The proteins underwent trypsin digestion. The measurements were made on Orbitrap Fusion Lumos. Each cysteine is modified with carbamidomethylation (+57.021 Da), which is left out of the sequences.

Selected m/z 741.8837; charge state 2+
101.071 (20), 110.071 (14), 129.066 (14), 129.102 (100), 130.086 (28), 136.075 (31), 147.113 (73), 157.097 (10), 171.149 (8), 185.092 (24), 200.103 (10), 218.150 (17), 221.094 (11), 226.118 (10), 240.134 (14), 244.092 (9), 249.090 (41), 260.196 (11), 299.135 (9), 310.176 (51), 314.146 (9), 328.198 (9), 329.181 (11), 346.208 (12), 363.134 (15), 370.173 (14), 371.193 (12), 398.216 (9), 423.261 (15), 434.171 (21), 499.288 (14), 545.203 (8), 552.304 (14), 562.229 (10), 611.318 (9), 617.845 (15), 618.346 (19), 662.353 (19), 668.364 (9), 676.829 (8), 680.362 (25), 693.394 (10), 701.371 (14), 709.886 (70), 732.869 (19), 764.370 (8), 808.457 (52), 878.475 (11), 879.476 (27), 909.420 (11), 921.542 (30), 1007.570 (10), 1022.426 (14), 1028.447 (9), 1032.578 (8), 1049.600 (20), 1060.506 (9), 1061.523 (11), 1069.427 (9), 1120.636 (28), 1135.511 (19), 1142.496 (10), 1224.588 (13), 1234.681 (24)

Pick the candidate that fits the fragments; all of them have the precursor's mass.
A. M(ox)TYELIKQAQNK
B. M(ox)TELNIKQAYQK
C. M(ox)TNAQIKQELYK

The answer is C. Totals of matched b and y ions: 5 for A, 5 for B and 17 for C.

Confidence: 99%
Assigned peaks:
- 101.07: immonium Q
- 129.10: y(1)-H2O
- 130.09: y(1)-NH3
- 136.08: immonium Y
- 147.11: y(1)
- 185.09: b(2)-CH4SO
- 200.10: int(AQ)
- 221.09: a(2)
- 249.09: b(2)
- 299.14: b(3)-CH4SO
- 310.18: y(2)
- 314.15: int(NAQ)
- 363.13: b(3)
- 370.17: b(4)-CH4SO
- 371.19: int(QEL)
- 423.26: y(3)
- 434.17: b(4)
- 499.29: int(IKQE)
- 545.20: b(5)-NH3
- 552.30: y(4)
- 562.23: b(5)
- 611.32: b(6)-CH4SO
- 617.85: y(10)++
- 618.35: y(10)++ M+1
- 662.35: y(5)-H2O
- 668.36: y(11)++
- 680.36: y(5)
- 709.89: precursor-CH4SO++
- 808.46: y(6)
- 921.54: y(7)
- 1032.58: y(8)-NH3
- 1049.60: y(8)
- 1060.51: b(9)
- 1120.64: y(9)
- 1234.68: y(10)
Likely interfering peptide: GADDDKGQSFIQAK, 2+, precursor 740.36. Ions: b(2) 129.07, y(2) 218.15, b(3) 244.09, y(3) 346.21, y(6) 693.39, y(8) 878.48